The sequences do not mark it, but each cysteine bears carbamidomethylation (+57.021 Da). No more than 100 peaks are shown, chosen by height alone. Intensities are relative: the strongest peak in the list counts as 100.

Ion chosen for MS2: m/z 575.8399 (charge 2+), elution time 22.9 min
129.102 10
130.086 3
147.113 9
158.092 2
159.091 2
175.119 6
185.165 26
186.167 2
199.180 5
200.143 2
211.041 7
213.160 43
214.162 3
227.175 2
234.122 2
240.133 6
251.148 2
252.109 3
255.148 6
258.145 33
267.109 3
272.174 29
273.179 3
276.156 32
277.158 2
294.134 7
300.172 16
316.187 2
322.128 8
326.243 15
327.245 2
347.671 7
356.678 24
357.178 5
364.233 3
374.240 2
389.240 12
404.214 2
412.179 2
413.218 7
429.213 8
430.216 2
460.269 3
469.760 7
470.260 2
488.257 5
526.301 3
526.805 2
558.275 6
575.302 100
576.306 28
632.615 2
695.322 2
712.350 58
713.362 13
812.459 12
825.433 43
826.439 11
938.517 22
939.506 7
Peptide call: VLIIHSQANR, probability 0.99
Backbone bonds with an ion: 6 of 9
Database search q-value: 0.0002
Order not fixed by the main ion series: H5-S6, Q7-N9
Fragment assignments:
mz,ion
175.119,y1
488.257,y4
712.350,y6
356.678,y6++
825.433,y7
413.218,y7++
938.517,y8
469.760,y8++
526.301,y9++
213.160,b2
326.243,b3
158.092,y1-NH3
695.322,y6-NH3
347.671,y6-H2O++
404.214,y7-H2O++
185.165,a2
199.180,LI-CO internal
227.175,LI internal
251.148,IH internal
364.233,IIH internal
186.167,a2 M+1
214.162,b2 M+1
327.245,b3 M+1
357.178,y6++ M+1
470.260,y8++ M+1
526.805,y9++ M+1
826.439,y7 M+1

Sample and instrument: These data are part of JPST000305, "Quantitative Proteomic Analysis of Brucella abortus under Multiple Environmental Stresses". The sample was sourced from Brucella abortus. Cells were washed, sonicated in lysis buffer, then proteins were reduced, alkylated and trypsin-digested in solution. Nano-LC C18, 195 min gradient, Q Exactive HF, data-dependent top-15 HCD, label-free quantification with Proteome Discoverer/SEQUEST. Conditions of this sample: strain: 104-M; material: cells. Proteolysis was carried out with trypsin.